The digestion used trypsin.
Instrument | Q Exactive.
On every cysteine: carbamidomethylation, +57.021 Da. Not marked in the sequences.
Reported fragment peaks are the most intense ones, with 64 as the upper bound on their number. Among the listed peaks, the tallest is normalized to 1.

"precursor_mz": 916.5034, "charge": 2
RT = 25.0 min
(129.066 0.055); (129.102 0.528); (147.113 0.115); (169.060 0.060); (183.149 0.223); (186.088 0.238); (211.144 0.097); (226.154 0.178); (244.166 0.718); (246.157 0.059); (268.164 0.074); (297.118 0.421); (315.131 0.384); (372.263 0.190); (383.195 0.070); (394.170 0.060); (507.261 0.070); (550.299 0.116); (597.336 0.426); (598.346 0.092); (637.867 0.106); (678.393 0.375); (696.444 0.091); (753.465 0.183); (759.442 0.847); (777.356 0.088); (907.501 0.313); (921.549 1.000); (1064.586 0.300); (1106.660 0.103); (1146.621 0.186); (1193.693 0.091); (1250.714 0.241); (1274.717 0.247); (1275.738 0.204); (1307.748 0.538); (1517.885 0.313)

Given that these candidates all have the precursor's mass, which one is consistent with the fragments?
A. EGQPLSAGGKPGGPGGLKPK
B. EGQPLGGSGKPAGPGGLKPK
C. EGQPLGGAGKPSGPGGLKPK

Select B (EGQPLGGSGKPAGPGGLKPK). The number of matched b and y ions is 9 for A, 13 for B and 11 for C.

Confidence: high, 99%
Fragment ions:
y1	147.113
y2	244.166
y3	372.263
y7	696.444
y8	753.465
y10	921.549
y12	1106.660
y13	1193.693
y14	1250.714
y15	1307.748
y17	1517.885
y17^2+	759.442
b3	315.131
y1-18	129.102
y2-18	226.154
b2-18	169.060
b3-18	297.118
b4-18	394.170
b5-18	507.261
prec-18^2+	907.501
internal AG	129.066
internal PL-28	183.149
internal GQ	186.088
internal PL	211.144
internal PLG	268.164